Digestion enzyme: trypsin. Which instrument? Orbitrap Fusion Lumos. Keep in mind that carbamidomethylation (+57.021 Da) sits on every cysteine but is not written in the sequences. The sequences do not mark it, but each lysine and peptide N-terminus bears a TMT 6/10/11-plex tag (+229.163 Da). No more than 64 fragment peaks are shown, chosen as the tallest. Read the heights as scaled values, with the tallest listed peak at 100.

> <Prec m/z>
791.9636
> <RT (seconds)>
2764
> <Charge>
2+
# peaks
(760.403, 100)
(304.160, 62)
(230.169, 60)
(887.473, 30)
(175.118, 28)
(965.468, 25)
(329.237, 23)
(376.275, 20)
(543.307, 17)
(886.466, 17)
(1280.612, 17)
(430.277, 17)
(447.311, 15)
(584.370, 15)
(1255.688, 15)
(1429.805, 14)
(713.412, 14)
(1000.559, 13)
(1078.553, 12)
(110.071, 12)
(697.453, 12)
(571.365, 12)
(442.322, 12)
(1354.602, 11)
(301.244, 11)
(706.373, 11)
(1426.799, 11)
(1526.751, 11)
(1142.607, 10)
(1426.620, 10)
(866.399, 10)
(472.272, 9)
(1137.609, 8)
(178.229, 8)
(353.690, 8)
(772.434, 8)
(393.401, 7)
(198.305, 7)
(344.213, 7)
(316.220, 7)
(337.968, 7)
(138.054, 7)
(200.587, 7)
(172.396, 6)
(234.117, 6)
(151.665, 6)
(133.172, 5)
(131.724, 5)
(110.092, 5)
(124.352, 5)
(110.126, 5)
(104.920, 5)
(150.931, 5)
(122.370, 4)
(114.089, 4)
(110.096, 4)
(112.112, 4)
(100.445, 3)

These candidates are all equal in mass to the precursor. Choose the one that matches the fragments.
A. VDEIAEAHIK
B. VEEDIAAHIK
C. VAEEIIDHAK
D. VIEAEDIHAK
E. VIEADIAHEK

Chosen: D (VIEAEDIHAK). Matched b and y ions per candidate: 4 for A, 4 for B, 4 for C, 8 for D and 5 for E.

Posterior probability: 99%
Matched peaks:
y1	376.275
y2	447.311
y3	584.370
y4	697.453
b1	329.237
b2	442.322
b3	571.365
b6	886.466
a1	301.244
H immonium	110.071
cleaved tag	230.169